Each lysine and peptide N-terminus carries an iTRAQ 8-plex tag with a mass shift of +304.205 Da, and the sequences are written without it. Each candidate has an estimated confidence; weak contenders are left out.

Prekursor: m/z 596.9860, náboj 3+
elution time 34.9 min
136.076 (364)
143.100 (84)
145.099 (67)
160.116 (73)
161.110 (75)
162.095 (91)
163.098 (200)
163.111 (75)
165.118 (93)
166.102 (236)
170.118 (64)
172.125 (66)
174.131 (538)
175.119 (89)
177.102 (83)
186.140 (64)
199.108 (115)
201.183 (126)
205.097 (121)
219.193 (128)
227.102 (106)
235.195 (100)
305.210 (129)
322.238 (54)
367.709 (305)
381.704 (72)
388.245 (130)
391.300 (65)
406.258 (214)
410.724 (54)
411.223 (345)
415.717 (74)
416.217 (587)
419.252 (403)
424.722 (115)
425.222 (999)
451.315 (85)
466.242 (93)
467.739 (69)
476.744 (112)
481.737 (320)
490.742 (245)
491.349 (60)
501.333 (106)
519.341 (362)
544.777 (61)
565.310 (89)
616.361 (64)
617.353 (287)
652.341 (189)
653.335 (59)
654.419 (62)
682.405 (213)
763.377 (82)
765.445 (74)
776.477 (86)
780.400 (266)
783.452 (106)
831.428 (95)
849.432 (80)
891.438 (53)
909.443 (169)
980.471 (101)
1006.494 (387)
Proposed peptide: TIYTPEQSVQYR
Confidence: firm, 99%
Not ruled out: none close
Formula: C73[13C]7H125N20[15N]O25; Bond coverage: 10 of 11; Organism: Bos taurus
Annotation:
Imm-Y 136.08
y1 175.12
cleaved tag 305.21
y6-H2O(2+) 381.70
b1 406.26
y3 466.24
a2 491.35
b2-H2O 501.33
b2 519.34
y4 565.31
y5 652.34
a3 654.42
b3 682.41
y6-NH3 763.38
b4-H2O 765.45
y6 780.40
b4 783.45
y7-H2O 891.44
y7 909.44
y8 1006.49

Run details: organism=Bos taurus. The sample: material: serum; extract: abundant protein depletion (ProteoMiner), tryptic peptides. The digesting enzyme was trypsin. Mass spectrometer: LTQ Orbitrap. Fragmentation method: HCD.